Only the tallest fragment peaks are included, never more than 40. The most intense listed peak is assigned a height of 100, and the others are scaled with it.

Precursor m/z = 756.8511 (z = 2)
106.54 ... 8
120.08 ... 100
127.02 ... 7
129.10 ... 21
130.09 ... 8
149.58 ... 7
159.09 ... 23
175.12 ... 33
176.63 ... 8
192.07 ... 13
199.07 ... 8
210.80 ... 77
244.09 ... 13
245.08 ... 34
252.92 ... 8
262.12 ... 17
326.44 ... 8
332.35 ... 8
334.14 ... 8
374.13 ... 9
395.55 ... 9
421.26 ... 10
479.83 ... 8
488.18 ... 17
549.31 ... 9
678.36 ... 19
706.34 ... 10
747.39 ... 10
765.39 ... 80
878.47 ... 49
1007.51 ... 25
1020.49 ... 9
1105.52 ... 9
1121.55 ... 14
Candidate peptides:
1. EDFNELSEQFVR - 99%
Elemental formula: C66H97N17O24 | Calculated mass: 1511.6892 Da | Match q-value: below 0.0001 | Source protein: Uncharacterized protein YetN (yetN, O06490) | Residues: 101-112 | Species: Bacillus subtilis | Residues whose order the peaks leave open: E1-D2, F10-V11
Peak labels:
175.12 y1
421.26 y3
549.31 y4
678.36 y5
765.39 y6
878.47 y7
1007.51 y8
1121.55 y9
245.08 b2
747.39 y6-18
374.13 b3-18
488.18 b4-18
244.09 NE internal
262.12 FN internal
120.08 imm. F

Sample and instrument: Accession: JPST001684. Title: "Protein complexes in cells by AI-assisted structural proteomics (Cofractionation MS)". The sample derives from Bacillus subtilis subsp. subtilis str. 168. Sample details: strain: 168. Proteins were proteolysed with trypsin. Instrument: Q Exactive.